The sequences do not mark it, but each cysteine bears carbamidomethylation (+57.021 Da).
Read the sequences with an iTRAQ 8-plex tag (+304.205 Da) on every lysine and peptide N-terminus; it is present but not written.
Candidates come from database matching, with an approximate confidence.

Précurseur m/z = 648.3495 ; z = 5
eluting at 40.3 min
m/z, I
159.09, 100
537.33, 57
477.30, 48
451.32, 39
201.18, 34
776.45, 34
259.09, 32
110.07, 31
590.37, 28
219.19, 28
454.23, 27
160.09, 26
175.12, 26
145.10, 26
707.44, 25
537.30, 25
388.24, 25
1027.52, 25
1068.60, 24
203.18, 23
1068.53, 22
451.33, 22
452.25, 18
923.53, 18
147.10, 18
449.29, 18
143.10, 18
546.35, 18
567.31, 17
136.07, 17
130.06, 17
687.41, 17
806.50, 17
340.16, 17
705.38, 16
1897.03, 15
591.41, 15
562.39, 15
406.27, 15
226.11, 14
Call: TAIWFWMTPQGNKPSSHDVITGR
Estimated confidence: 0.90
Runners-up: none
Mass error: +3.0 ppm; Intensity explained: 33%; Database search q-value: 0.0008; Observed mass: 3236.711 Da; Order not shown by the fragments: W6-T8, P9-K13, P14-G22
Assigned peaks: 159.09 is Imm-W, 477.30 is b(2), 776.45 is b(4), 590.37 is b(3), 175.12 is y(1), 1068.53 is y(10), 923.53 is b(5), 449.29 is a(2), 1897.03 is y(15), 562.39 is a(3), 406.27 is b(1)

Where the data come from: Sample from Arachis hypogaea. Experimental condition: run type: fraction series; material: shell; extract: high-pH reversed-phase peptide fraction; itraq channels: mixed treatment conditions. For digestion, trypsin was used. Instrument = TripleTOF 5600.